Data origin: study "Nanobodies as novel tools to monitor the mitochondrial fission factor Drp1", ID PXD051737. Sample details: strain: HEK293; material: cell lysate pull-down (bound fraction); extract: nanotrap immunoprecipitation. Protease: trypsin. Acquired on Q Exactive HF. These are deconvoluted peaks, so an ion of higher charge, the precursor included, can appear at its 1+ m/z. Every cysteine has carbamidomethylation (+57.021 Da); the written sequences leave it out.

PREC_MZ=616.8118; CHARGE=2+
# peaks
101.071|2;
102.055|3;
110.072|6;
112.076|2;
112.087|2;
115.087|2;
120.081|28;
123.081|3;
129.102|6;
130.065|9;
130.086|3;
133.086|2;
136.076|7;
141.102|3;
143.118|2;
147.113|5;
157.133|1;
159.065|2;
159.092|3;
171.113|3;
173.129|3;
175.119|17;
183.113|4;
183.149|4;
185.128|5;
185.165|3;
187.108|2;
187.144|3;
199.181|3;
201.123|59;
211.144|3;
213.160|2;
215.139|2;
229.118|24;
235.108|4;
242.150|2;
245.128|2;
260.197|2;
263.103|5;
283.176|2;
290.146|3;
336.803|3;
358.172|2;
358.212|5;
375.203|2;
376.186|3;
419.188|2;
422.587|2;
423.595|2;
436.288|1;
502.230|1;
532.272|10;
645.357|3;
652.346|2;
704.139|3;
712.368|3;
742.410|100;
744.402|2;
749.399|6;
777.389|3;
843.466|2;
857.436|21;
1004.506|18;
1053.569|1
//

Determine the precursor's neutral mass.
In daltons, 1231.609, from (m/z − 1.00728) × 2.

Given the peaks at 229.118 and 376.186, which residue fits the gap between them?
Peak-to-peak difference 147.068; matches phenylalanine (F), residue mass 147.068.

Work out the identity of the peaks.
175.12 (y1 +R), 290.15 (y2 +D), 419.19 (y3 +E), 532.27 (y4 +I), 645.36 (y5 +I), 742.41 (y6 +P), 857.44 (y7 +D), 1004.51 (y8 +F), 229.12 (b2 +DL), 376.19 (b3 +F), 358.17 (b3-H2O), 201.12 (a2), 183.15 (int(PI-CO)), 211.14 (int(PI)), 235.11 (int(FD-CO)), 263.10 (int(FD)), 102.06 (Imm-E), 112.09 (Imm-R-NH3), 120.08 (Imm-F)

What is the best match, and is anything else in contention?
DLFDPIIEDR
Reliability: confident, 99%

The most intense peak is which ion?
m/z 742.410 corresponds to y6, i.e. the last 6 residues (PIIEDR), charge 1+.